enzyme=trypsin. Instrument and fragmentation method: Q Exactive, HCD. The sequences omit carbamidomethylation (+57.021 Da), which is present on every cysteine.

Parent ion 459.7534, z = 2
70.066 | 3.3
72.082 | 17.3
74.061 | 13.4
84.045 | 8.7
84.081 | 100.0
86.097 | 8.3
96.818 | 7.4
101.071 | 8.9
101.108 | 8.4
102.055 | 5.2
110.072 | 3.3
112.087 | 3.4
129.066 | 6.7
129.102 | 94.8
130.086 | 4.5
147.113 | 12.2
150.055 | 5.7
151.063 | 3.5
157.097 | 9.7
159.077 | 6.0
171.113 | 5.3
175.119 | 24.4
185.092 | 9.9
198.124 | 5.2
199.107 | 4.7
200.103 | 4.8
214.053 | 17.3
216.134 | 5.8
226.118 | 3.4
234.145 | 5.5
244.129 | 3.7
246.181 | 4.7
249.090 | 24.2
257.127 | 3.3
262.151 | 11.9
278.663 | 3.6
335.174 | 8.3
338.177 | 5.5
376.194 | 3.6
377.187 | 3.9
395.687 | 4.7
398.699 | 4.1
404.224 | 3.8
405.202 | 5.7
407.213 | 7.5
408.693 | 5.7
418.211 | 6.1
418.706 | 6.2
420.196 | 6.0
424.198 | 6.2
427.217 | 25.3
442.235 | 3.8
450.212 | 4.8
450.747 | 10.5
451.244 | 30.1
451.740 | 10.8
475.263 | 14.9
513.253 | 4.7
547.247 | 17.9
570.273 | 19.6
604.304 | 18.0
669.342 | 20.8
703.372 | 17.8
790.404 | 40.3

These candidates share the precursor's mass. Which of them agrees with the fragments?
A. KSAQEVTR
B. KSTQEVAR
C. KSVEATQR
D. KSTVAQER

Candidate C.

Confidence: firm, 99%
Annotated peaks: imm V 72.082, imm T 74.061, imm E-18 84.045, imm K-17 84.081, imm Q 101.071, a(1) 101.108, imm E 102.055, imm R-17 112.087, y(1) 175.119, b(2)-18 198.124, b(2)-17 199.107, b(2) 216.134, y(3) 404.224, b(4)-17 427.217, precursor-18^2 450.747, precursor-17^2 451.244, y(4) 475.263, y(5) 604.304, y(6) 703.372, y(7) 790.404